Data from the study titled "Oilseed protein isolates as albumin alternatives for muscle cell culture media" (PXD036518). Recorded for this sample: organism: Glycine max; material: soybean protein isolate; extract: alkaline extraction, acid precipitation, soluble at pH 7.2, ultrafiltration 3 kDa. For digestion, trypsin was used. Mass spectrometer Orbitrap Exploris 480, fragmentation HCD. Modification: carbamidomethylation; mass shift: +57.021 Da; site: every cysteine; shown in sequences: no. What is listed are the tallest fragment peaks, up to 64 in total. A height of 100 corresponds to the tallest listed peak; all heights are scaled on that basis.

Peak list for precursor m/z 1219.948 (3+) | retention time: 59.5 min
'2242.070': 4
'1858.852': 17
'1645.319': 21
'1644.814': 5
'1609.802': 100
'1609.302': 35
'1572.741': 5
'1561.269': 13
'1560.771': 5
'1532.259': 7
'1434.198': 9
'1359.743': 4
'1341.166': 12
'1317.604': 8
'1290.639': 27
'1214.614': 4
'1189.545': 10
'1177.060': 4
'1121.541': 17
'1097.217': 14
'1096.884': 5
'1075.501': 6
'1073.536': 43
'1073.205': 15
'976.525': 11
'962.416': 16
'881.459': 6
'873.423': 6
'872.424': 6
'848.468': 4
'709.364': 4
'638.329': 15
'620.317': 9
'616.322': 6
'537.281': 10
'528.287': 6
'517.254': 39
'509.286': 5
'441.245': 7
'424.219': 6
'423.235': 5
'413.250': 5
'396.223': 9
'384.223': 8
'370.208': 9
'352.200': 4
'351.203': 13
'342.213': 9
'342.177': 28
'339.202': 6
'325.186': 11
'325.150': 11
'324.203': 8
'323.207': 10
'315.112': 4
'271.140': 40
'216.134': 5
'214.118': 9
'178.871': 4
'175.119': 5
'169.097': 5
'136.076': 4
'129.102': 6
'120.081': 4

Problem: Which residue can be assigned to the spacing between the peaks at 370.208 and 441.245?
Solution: A residue mass of 71.037, that of alanine (A), matches the observed gap of 71.037.

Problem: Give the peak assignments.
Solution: y1+ = 175.12, y4+ = 517.25, y5+ = 616.32, y8+ = 962.42, y9+ = 1075.50, y10+ = 1189.55, y11+ = 1317.60, y16+ = 1858.85, y20+ = 2242.07, y20++ = 1121.54, y23++ = 1290.64, y24++ = 1341.17, y25++ = 1434.20, y27++ = 1532.26, y28++ = 1560.77, y29++ = 1609.30, y30++ = 1644.81, b2+ = 214.12, b3+ = 271.14, b4+ = 370.21, b5+ = 441.25, y21-NH3++ = 1177.06, b4-H2O+ = 352.20, b5-H2O+ = 423.24, b5-NH3+ = 424.22, a4+ = 342.21, a5+ = 413.25, int. AP = 169.10, int. SK = 216.13, int. GVAP = 325.19, int. PIQ = 339.20, int. NGVA = 342.18, int. PGPV = 351.20, int. PASK = 384.22, int. PGPVW = 537.28, int. PGPVWT = 638.33, y28++ isotope = 1561.27, y29++ isotope = 1609.80

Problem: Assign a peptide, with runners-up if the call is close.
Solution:
  VNGVAPGPVWTPIQPASKPAEMIQNLGCEVPMNR (0.99)